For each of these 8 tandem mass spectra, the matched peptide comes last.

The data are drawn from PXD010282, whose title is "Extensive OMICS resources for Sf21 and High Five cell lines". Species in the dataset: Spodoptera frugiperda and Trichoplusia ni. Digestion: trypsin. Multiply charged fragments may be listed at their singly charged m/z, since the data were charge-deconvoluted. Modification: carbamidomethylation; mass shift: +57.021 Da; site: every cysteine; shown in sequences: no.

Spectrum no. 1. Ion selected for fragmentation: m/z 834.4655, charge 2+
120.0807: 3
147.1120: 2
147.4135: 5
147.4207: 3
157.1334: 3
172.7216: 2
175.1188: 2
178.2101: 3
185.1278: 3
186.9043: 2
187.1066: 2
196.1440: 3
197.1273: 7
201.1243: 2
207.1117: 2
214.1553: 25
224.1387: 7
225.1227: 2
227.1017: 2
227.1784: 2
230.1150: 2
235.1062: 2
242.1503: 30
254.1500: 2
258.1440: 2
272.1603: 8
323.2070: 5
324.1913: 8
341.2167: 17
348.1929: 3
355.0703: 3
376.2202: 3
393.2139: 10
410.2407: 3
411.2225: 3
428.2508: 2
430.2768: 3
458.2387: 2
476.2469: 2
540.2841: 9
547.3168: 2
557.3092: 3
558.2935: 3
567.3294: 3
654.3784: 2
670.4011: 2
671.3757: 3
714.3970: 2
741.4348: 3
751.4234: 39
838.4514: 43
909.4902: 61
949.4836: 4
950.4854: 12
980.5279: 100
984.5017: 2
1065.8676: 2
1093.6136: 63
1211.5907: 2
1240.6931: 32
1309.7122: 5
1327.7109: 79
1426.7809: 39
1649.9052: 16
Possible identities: {"QLVSFLAASPSHALAR": "firm"}
Calculated mass: 1666.9155 Da
Order taken from the database: Q1-L2, P10-S11, A13-A15
Peaks accounted for:
mz,ion
980.5279,y10
1327.7109,y13
1093.6136,y11
909.4902,y9
838.4514,y8
1426.7809,y14
751.4234,y7
1240.6931,y12
242.1503,b2
214.1553,a2
341.2167,b3
324.1913,b3-17
224.1387,b2-18
323.2070,b3-18
410.2407,b4-18
557.3092,b5-18
348.1929,internal SFL
185.1278,internal LA
411.2225,b4-17
120.0807,immonium F
741.4348,b7-18
558.2935,b5-17
430.2768,y4
157.1334,internal LA-28
671.3757,b6-17
567.3294,y5
175.1188,y1
428.2508,b4
207.1117,internal SF-28
225.1227,b2-17
547.3168,y11^2
670.4011,b6-18
235.1062,internal SF
230.1150,internal AAS
187.1066,internal VS

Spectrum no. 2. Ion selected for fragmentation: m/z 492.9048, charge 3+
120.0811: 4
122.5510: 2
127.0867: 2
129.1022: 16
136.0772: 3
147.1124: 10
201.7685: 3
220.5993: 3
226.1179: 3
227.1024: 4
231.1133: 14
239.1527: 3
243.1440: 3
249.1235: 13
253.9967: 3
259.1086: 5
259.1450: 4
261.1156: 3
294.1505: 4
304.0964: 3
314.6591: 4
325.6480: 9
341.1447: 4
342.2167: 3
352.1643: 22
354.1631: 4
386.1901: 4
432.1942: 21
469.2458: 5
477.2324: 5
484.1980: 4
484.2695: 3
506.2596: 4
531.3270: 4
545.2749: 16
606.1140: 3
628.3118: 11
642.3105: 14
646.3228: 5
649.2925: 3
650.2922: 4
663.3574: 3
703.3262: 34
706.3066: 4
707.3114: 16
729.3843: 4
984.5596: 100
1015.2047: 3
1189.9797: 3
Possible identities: {"KMGDITQPENKSE": "good"}
Calculated mass: 1475.6926 Da
Order taken from the database: K1-D4, P8-E9, N10-E13
Peaks accounted for:
mz,ion
703.3262,y6
352.1643,y6^2
432.1942,b4
545.2749,b5
628.3118,b6-18
477.2324,y4
646.3228,b6
314.6591,b6-18^2
341.1447,internal PEN
304.0964,internal MGD

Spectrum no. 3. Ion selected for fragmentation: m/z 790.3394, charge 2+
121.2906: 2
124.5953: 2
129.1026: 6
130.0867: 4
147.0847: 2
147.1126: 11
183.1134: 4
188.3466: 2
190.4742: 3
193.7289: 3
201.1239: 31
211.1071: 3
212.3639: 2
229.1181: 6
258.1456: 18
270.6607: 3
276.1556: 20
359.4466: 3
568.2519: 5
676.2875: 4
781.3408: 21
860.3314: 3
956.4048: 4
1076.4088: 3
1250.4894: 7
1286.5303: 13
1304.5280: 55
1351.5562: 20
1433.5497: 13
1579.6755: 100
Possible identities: {"EVTDEERDQSDEK": "good"}
Calculated mass: 1578.6645 Da
Order taken from the database: E1-V2, E5-D11
Peaks accounted for:
mz,ion
1579.6755,prec
1304.5280,b11
201.1239,a2
781.3408,prec-18^2
1351.5562,y11
276.1556,y2
258.1456,y2-18
1433.5497,b12
1286.5303,b11-18
147.1126,y1
1250.4894,y10
129.1026,y1-18
229.1181,b2
568.2519,y9^2
130.0867,y1-17
956.4048,b8-18
676.2875,y11^2
211.1071,b2-18

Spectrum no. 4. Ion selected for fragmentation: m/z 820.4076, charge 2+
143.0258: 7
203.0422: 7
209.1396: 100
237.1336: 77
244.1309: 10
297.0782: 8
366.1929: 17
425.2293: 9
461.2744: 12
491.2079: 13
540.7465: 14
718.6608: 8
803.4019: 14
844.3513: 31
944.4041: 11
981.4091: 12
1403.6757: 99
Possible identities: {"HVFSEEDHVVSLNK": "good"}
Calculated mass: 1638.8002 Da
Order taken from the database: H1-V2, F3-D7, S11-K14
Peaks accounted for:
mz,ion
209.1396,a2
1403.6757,y12
237.1336,b2
844.3513,b7
366.1929,b3-18
540.7465,b9^2
491.2079,b8^2
461.2744,y4
981.4091,b8
244.1309,y2-17

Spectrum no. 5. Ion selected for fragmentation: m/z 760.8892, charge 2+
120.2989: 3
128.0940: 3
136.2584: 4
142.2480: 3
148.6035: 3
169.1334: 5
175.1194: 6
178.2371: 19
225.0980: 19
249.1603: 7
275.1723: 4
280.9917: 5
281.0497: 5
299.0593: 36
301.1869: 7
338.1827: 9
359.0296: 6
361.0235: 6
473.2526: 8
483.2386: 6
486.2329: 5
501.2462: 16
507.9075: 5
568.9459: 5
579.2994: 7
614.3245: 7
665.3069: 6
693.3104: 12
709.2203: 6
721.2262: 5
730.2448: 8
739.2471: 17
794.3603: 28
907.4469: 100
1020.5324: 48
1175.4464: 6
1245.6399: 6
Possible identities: {"YLSHILTTSNSER": "firm"}
Calculated mass: 1519.7631 Da
Order taken from the database: Y1-S3, T8-E12
Peaks accounted for:
mz,ion
907.4469,y8
1020.5324,y9
794.3603,y7
225.0980,internal SH
501.2462,b4
693.3104,y6
338.1827,internal LSH
473.2526,a4
249.1603,a2
614.3245,b5
579.2994,y10^2
483.2386,b4-18
175.1194,y1

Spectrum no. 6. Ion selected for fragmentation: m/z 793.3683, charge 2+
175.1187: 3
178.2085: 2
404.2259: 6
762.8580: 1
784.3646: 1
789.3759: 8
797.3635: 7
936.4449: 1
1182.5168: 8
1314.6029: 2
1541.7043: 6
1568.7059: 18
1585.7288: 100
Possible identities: {"RDTTISDFMDQTR": "good"}
Calculated mass: 1584.7202 Da
Order taken from the database: R1-D2, T3-D7, M9-D10, Q11-T12
Peaks accounted for:
mz,ion
1585.7288,prec
1182.5168,b10
789.3759,b7
797.3635,y6
404.2259,y3
175.1187,y1
1314.6029,y11
784.3646,prec-18^2
936.4449,b8

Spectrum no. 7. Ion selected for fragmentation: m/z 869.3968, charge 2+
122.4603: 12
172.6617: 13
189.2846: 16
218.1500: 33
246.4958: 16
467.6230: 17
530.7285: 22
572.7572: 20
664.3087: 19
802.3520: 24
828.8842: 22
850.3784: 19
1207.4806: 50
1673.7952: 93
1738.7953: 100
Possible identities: {"HNNADHLEEM[Oxidation]LAEAK": "good"}
Calculated mass: 1736.7788 Da
Order taken from the database: H1-L7, L11-E13, A14-K15
Peaks accounted for:
mz,ion
1207.4806,b10
218.1500,y2
802.3520,b7
530.7285,b9^2

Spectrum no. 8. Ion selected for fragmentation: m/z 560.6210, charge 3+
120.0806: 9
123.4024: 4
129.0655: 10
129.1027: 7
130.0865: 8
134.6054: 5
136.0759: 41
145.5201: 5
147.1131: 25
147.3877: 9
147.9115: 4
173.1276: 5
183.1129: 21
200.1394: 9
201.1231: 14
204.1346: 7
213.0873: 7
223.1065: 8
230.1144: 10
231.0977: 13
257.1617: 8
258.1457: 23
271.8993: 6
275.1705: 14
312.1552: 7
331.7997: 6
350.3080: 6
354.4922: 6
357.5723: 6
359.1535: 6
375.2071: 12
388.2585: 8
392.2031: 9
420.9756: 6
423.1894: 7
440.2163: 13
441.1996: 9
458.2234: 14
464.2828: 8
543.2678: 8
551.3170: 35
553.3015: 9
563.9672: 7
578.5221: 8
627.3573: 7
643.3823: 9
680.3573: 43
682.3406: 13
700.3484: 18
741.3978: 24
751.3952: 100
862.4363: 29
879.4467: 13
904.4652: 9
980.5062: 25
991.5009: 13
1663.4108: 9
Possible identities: {"QVTELETQAEYLQK": "firm"}
Calculated mass: 1678.8414 Da
Order taken from the database: Q1-E4, L5-E6
Peaks accounted for:
mz,ion
751.3952,y6
680.3573,y5
136.0759,immonium Y
551.3170,y4
862.4363,y7-17
980.5062,y8
147.1131,y1
258.1457,y2-17
183.1129,internal VT-18
700.3484,b6
458.2234,b4
275.1705,y2
201.1231,internal VT
440.2163,b4-18
231.0977,internal TE
682.3406,b6-18
879.4467,y7
230.1144,internal TQ
553.3015,b5-18
441.1996,b4-17
200.1394,a2
130.0865,y1-17
388.2585,y3
257.1617,y2-18
213.0873,internal TE-18
312.1552,b3-17
129.1027,y1-18
359.1535,internal ETQ
173.1276,internal VT-28